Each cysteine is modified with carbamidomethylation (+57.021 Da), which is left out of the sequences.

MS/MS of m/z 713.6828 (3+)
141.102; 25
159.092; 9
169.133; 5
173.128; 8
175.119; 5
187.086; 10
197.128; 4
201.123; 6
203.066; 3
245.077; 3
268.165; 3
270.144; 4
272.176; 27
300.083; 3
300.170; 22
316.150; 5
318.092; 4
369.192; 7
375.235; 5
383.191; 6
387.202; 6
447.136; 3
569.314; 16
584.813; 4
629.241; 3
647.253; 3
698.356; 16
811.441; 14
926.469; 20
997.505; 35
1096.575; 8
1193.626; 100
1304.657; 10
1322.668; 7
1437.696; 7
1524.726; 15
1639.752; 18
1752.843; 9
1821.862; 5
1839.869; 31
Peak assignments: [(159.092, "W immonium"), (169.133, "internal PV-28"), (173.128, "internal SL-28"), (175.119, "y1"), (197.128, "internal PV"), (201.123, "internal SL"), (203.066, "internal DS"), (245.077, "internal DE"), (268.165, "internal PVA"), (272.176, "a2"), (300.083, "internal DSD-18"), (300.170, "b2"), (316.150, "internal SLD"), (318.092, "internal DSD"), (369.192, "b3-18"), (375.235, "y3"), (383.191, "internal PVAD"), (387.202, "b3"), (447.136, "internal DSDE"), (569.314, "y5"), (698.356, "y6"), (811.441, "y7"), (926.469, "y8"), (997.505, "y9"), (1096.575, "y10"), (1193.626, "y11"), (1304.657, "y12-18"), (1322.668, "y12"), (1437.696, "y13"), (1524.726, "y14"), (1639.752, "y15"), (1752.843, "y16"), (1821.862, "y17-18"), (1839.869, "y17")]
First choice: LWSLDSDEPVADIEGHTVR
How sure: 0.99
Precursor error: -0.7 ppm | Intensity explained: 90% | Bond coverage: 15 of 18 | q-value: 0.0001 | Protein: U4/U6 small nuclear ribonucleoprotein Prp4 (Prpf4, Q9DAW6) | Neutral mass: 2138.027 Da | Order taken from the database: L1-W2, G15-H16, T17-V18

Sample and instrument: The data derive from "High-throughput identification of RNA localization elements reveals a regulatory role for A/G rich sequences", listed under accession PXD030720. Source species: Mus musculus. Conditions of this sample: material: RNA pull-down eluate from differentiated neuronal cell lysate; extract: desthiobiotinylated RNA affinity purification. The protein sample was treated with trypsin for digestion. Source instrument: Q Exactive HF. Multiply charged fragments may be listed at their singly charged m/z, since the data were charge-deconvoluted.